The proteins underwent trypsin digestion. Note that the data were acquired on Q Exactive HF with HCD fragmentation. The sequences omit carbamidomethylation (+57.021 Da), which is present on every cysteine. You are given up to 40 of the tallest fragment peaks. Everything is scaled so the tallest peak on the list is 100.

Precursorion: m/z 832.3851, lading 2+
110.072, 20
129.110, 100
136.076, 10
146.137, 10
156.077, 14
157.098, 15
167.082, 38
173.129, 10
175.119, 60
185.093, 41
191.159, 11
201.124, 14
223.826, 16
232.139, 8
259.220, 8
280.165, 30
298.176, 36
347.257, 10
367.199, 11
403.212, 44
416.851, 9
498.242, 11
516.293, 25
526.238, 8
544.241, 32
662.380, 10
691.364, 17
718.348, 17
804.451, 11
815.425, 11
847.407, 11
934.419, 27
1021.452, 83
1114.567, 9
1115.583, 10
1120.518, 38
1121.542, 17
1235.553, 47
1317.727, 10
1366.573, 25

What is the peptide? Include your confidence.
PSLMDVSSESDNNIR (prob. 99%)

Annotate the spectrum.
m/z 175.119: y1
m/z 516.293: y4
m/z 718.348: y6
m/z 847.407: y7
m/z 934.419: y8
m/z 1021.452: y9
m/z 1120.518: y10
m/z 1235.553: y11
m/z 1366.573: y12
m/z 185.093: b2
m/z 298.176: b3
m/z 544.241: b5
m/z 167.082: b2-H2O
m/z 280.165: b3-H2O
m/z 526.238: b5-H2O
m/z 157.098: a2
m/z 173.129: int. SL-CO
m/z 201.124: int. SL

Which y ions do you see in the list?
y1, y4, y6, y7, y8, y9, y10, y11 and y12.